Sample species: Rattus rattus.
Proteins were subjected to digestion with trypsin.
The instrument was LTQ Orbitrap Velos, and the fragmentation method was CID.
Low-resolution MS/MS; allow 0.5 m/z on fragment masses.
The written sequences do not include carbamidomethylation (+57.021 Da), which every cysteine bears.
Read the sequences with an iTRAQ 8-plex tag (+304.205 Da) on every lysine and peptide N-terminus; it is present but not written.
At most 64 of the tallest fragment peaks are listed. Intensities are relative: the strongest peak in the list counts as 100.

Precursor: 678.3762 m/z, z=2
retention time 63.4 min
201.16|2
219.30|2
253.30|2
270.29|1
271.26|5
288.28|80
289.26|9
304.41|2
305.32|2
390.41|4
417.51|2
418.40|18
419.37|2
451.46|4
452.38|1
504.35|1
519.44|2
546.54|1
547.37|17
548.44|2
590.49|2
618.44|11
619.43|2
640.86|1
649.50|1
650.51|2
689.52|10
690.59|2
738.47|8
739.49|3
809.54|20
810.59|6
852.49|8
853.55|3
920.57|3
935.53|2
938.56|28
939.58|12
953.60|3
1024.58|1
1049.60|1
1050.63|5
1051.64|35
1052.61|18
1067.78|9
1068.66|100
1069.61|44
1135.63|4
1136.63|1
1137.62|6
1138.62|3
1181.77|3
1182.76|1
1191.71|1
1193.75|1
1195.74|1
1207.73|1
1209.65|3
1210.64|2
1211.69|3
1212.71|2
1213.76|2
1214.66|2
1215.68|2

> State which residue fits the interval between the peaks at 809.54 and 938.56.
The peaks are 129.02 apart, matching glutamate (E) with residue mass 129.04.

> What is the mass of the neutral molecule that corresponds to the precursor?
Take the m/z, subtract 1.00728, multiply what remains by 2, and you get 1354.738 Da.

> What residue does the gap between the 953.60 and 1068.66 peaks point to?
gap=115.06; residue=aspartate (D); residue mass=115.03

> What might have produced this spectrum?
LEAAYTDLR 99%

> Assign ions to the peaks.
b7: 1068.66
y2: 288.28
b7+i: 1069.61
b7-17: 1051.64
y8: 938.56
y7: 809.54
b1: 418.40
b7-17+i: 1052.61
b2: 547.37
y8+i: 939.58
b3: 618.44
b4: 689.52
b5: 852.49
y6: 738.47
y7+i: 810.59
y2-17: 271.26
b7-18: 1050.63
a1: 390.41
y8-18: 920.57
b5+i: 853.55
y6+i: 739.49
b8: 1181.77
b6: 953.60
y5-17: 650.51
b2+i: 548.44
b6-18: 935.53
b4+i: 690.59
b3+i: 619.43
b1+i: 419.37
b8+i: 1182.76

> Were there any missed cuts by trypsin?
Count: 0.

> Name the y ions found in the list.
y2, y6, y7 and y8.